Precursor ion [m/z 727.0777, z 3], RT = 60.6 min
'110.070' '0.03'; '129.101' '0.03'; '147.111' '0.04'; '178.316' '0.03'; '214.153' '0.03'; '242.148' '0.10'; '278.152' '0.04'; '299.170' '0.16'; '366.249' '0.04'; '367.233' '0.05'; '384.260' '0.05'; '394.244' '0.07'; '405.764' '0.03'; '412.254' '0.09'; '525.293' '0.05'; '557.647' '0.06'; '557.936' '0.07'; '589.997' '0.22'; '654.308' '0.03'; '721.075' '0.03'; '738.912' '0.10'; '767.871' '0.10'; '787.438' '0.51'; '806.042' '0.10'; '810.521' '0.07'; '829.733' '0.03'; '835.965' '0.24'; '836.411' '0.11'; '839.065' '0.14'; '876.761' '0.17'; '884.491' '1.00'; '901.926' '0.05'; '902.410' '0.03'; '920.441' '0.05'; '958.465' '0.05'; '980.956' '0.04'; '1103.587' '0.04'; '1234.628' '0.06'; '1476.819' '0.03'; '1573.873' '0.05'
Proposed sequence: QLGIPPPPPSQAADVRPTLPK [0.90]
Modifications: none; Elemental formula: C99H163N27O28; Calculated monoisotopic mass: 2178.2161 Da; Error: -2.2 ppm; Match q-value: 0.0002; Order taken from the database: Q1-L2, P8-D14, V15-P20
Identified fragments: y17(2+) 884.491; y15(2+) 787.438; y16(2+) 835.965; b3 299.170; b2 242.148; y14(2+) 738.912; b4 412.254; y7 810.521; b4-H2O 394.244; y15 1573.873; a4 384.260; y1 147.111; a2 214.153; prec-H2O(3+) 721.075; y1-H2O 129.101; y7(2+) 405.764; y14 1476.819

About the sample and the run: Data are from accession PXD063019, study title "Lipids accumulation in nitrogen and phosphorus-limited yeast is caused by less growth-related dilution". The study covers Yarrowia lipolytica and Rhodotorula toruloides. Conditions of this sample: strain: IFO0880; material: cells; method: label-free data-dependent acquisition, Orbitrap Fusion Lumos. Peptides were generated by digestion with trypsin. Fragmentation used: HCD.